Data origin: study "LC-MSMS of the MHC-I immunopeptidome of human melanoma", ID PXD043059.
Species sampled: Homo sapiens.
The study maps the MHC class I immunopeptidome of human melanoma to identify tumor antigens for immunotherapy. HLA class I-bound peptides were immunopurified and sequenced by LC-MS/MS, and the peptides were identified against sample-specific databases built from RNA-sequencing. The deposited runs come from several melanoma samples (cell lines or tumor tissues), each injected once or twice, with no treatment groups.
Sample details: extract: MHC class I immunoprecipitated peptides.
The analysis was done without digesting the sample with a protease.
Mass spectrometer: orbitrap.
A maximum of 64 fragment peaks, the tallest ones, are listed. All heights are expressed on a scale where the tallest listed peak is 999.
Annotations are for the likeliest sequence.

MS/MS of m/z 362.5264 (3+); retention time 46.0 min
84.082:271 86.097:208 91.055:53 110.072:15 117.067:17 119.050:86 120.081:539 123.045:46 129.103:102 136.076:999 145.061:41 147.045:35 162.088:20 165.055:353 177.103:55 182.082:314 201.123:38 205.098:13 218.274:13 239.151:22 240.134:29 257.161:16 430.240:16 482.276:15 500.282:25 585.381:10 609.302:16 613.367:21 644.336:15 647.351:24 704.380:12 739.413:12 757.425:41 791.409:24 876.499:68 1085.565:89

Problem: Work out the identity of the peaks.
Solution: [(182.082, "y1 +Y"), (257.161, "b2 +KQ"), (500.282, "b4 +KD"), (613.367, "b5 +L"), (757.425, "b7 +SG"), (239.151, "b2-H2O"), (240.134, "b2-NH3"), (482.276, "b4-H2O"), (739.413, "b7-H2O"), (1085.565, "prec"), (117.067, "SG-CO internal"), (145.061, "SG internal"), (177.103, "GF-CO internal"), (201.123, "LS internal"), (205.098, "GF internal"), (84.082, "K-NH3 immonium"), (86.097, "L/I immonium"), (120.081, "F immonium"), (136.076, "Y immonium")]

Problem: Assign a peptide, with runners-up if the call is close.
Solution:
  KQKDLSGFY	99%

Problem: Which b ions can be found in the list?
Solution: b2, b4, b5 and b7.

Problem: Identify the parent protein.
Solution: Nuclear speckle splicing regulatory protein 1 (NSRP1, Q9H0G5), residues 176 to 184.